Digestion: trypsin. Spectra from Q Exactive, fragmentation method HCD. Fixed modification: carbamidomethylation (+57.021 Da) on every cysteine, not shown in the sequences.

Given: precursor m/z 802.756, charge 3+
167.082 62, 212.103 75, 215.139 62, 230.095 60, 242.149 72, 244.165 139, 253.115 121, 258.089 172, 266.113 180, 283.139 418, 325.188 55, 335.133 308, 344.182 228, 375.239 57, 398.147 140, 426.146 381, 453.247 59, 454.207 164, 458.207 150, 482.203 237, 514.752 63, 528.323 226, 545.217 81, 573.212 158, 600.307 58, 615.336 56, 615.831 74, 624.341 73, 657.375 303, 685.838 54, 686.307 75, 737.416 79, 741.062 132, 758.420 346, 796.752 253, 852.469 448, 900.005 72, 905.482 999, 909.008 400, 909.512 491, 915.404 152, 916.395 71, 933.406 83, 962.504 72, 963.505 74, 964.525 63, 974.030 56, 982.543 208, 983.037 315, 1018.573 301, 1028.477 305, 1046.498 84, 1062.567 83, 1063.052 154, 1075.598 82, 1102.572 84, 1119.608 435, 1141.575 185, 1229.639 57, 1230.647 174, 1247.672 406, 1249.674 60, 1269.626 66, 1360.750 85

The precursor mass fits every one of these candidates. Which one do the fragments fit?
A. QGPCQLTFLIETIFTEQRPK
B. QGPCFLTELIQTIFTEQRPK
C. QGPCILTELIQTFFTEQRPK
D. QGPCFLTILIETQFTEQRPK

The answer is B.

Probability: 99%
Peaks accounted for:
905.48	y7
909.51	y15++ iso1
852.47	y14++
1119.61	y9
283.14	b3
1247.67	y10
909.01	y15++
426.15	b4-NH3
758.42	y6
983.04	y16++ iso1
1028.48	b9-H2O
657.38	y5
1018.57	y8
796.75	precursor-H2O+++
344.18	int. LTE
528.32	y4
982.54	y16++
1141.58	b10-H2O
266.11	b3-NH3
1230.65	y10-NH3
258.09	int. PC
573.21	b5-NH3
915.40	b8-H2O
244.17	y2
741.06	y18+++
1360.75	y11
1046.50	b9
1102.57	y9-NH3
933.41	b8
1062.57	y17++
737.42	y12++
686.31	b6-NH3
615.83	y10-NH3++
624.34	y10++
242.15	int. IQ
900.01	y15-H2O++
916.40	b8-NH3
1269.63	b11-H2O
215.14	int. LT
230.10	int. PC-CO
453.25	y7++
1229.64	y10-H2O
974.03	y16-NH3++
615.34	y10-H2O++